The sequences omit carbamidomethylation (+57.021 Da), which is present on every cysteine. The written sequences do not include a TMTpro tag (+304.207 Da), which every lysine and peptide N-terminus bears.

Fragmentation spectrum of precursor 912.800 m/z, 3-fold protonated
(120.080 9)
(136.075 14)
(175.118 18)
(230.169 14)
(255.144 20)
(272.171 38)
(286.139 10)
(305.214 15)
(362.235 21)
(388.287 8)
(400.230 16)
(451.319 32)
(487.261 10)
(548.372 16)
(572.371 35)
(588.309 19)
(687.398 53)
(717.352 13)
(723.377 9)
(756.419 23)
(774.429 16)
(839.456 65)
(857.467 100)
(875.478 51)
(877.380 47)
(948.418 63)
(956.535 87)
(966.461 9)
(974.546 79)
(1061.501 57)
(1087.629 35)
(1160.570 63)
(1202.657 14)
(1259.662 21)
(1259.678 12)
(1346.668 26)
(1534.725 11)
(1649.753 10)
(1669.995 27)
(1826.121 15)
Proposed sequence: GPLDSTVIDGMSVVLACETSGAPR, 0.99
Calculated mass: 2735.3795 Da
Share of listed intensity explained: 80%
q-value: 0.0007
Source protein: Protein sidekick-2 (Sdk2, Q6V4S5)
Residues: 411-434
Precursor neutral mass: 2735.378 Da
Residues the ladder does not order: P2-L3, S12-V13, G21-A22
Fragment assignments:
175.118,y1 +R
272.171,y2 +P
400.230,y4 +GA
487.261,y5 +S
588.309,y6 +T
717.352,y7 +E
877.380,y8 +C
948.418,y9 +A
1061.501,y10 +L
1160.570,y11 +V
1346.668,y13 +SV
1534.725,y15 +GM
1649.753,y16 +D
362.235,b1 +G
572.371,b3 +PL
687.398,b4 +D
774.429,b5 +S
875.478,b6 +T
974.546,b7 +V
1087.629,b8 +I
1202.657,b9 +D
1259.678,b10 +G
255.144,y2-NH3
756.419,b5-H2O
857.467,b6-H2O
956.535,b7-H2O
286.139,IDG internal
305.214,whole tag

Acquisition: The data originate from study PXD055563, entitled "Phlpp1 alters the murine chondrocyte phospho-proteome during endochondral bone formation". Origin (species): Mus musculus. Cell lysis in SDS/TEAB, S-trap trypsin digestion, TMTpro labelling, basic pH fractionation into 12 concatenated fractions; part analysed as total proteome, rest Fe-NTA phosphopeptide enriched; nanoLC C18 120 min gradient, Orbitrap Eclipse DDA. Sample details: material: chondrocytes; extract: total protein (unenriched); fraction: 04. Digestion: trypsin.